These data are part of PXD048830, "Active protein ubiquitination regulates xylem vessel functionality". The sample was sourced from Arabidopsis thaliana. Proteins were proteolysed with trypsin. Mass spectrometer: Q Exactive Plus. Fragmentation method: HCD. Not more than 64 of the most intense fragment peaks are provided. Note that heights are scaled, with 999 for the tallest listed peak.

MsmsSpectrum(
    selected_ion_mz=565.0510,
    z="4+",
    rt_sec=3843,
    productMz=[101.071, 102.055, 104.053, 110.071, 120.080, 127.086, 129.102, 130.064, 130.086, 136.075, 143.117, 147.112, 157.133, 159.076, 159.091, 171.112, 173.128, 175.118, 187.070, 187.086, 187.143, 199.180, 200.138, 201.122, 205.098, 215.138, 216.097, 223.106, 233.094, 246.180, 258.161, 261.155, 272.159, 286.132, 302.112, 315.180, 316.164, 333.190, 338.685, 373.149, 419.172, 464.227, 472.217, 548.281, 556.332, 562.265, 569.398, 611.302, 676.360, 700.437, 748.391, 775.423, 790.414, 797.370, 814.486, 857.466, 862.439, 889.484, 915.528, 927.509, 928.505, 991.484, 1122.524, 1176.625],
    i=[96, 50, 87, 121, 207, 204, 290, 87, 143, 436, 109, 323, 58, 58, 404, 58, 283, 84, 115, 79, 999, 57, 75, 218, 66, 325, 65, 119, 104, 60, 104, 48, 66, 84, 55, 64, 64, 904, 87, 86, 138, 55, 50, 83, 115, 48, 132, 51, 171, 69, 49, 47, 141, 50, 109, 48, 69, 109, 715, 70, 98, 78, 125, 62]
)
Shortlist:
- ISYESKPYITSVVK(+114.04)NTWK: 0.90
PTMs: a diglycine remnant of ubiquitin on K14; Formula: C104H161N25O31; Share of listed intensity explained: 38%; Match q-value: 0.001; Precursor neutral mass: 2256.175 Da
Annotated peaks:
ion	m/z
E immonium	102.055
y1-H2O	129.102
y1-NH3	130.086
Y immonium	136.075
y1	147.112
W immonium	159.091
a2	173.128
b2	201.122
y2-H2O	315.180
y2-NH3	316.164
y2	333.190
y4	548.281
y12++	775.423
y5	790.414
y6	889.484
y9	1176.625